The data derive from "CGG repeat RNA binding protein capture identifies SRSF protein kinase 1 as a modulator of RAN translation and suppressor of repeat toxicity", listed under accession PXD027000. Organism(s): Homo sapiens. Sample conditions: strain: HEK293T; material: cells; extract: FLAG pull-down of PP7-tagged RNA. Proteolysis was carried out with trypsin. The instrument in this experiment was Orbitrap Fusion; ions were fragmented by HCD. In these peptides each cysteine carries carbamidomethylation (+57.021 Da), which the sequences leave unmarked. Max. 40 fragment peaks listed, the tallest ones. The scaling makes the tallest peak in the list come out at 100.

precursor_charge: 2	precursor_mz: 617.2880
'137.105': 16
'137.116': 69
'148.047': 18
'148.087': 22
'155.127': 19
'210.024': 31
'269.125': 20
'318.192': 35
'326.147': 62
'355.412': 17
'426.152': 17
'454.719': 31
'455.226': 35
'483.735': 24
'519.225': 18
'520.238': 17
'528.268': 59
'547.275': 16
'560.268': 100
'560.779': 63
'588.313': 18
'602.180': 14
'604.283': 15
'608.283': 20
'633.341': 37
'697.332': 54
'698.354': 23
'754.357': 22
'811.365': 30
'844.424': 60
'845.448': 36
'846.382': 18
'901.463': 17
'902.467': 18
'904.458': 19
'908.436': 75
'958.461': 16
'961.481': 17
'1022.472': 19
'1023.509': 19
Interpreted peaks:
697.332  y7
754.357  y8
908.436  y10
454.719  y10^2
1022.472  y12
560.268  y13^2
269.125  b4
326.147  b5
633.341  y7-CH4SO
528.268  y13-CH4SO^2
519.225  b8-H2O
608.283  precursor-H2O^2
Best candidate: GGPGGPGGPGGPM[Oxidation]GR[Label:13C(6)15N(4)]
ID confidence: leaning
Alternative assignments: GGPGGPGGP[Oxidation]GGPMGR[Label:13C(6)15N(4)] [doubtful]
The peaks do not settle the modification site.
Organism: Homo sapiens; Neutral mass: 1232.561 Da